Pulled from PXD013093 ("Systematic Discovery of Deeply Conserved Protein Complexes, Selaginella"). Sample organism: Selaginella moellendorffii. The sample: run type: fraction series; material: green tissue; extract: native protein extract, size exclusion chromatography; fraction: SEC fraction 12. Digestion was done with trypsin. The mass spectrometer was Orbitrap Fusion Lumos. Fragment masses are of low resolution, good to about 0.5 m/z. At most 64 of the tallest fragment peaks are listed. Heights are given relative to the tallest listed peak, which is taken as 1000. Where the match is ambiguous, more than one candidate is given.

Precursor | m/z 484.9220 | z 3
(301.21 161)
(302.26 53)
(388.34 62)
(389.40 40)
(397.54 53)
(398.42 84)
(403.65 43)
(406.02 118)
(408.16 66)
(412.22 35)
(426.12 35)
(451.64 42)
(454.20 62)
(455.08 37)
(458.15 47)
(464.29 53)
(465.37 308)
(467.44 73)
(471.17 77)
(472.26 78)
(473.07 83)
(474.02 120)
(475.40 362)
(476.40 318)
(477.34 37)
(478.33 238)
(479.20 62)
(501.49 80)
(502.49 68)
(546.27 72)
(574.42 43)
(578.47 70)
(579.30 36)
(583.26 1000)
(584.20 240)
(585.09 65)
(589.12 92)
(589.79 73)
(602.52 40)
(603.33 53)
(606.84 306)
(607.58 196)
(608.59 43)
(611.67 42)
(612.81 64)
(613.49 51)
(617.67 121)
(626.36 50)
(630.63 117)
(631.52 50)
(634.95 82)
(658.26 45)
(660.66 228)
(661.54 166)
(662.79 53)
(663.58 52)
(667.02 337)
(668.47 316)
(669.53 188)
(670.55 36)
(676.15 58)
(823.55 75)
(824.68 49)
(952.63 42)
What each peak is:
- y4, 501.49
- y5, 630.63
- y6 2+, 397.54
- y7 2+, 426.12
- y10 2+, 583.26
- b4, 546.27
- b5, 603.33
- b6, 660.66
- b7, 823.55
- b8, 952.63
- y5 M+1, 631.52
- b7 M+1, 824.68
Proposed sequence: MREEGGYELIKK, tentative, 50%; MREEGGYEIIKK, tentative, 50%
The sequence fits with Ile and with Leu.
Measured neutral mass: 1451.744 Da